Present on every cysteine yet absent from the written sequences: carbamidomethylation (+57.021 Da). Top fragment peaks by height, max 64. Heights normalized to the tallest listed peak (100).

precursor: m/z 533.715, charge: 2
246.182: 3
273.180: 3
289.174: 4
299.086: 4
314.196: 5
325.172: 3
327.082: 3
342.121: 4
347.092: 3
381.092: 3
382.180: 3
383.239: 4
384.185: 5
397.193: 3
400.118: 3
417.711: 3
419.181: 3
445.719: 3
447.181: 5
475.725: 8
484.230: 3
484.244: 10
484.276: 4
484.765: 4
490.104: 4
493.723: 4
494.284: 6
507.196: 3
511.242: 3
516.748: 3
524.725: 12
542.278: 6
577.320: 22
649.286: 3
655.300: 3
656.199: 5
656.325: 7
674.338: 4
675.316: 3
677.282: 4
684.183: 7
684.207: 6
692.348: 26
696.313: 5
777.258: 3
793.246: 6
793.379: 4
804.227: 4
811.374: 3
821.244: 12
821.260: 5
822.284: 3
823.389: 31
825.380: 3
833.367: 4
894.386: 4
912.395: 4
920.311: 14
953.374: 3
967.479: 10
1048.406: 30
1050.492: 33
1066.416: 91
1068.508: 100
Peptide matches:
- Y(+79.97)MDGHHVK (near certain)
Mods: phosphorylation on Y1; Molecular formula: C43H64N13O15PS; Monoisotopic mass: 1065.4103 Da; Explained intensity: 38%; Protein: Mitochondrial import inner membrane translocase subunit TIM50 (TIMM50, Q3ZCQ8); Protein positions: 225-232; Observed mass: 1065.415 Da; Stretches of unproven order: G4-H5
Explained peaks: y2 = 246.182, y3 = 383.239, y5 = 577.320, y6 = 692.348, y7 = 823.389, b3 = 490.104, b5 = 684.183, b6 = 821.244, b7 = 920.311, y6-H2O = 674.338, y6-NH3 = 675.316, a6 = 793.246, precursor = 1066.416

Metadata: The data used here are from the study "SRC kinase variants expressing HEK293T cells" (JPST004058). The biological material was derived from Homo sapiens. Recorded for this sample: strain: HEK293T; material: cell lysate; extract: TiO2 phosphopeptide enrichment. Digest: trypsin.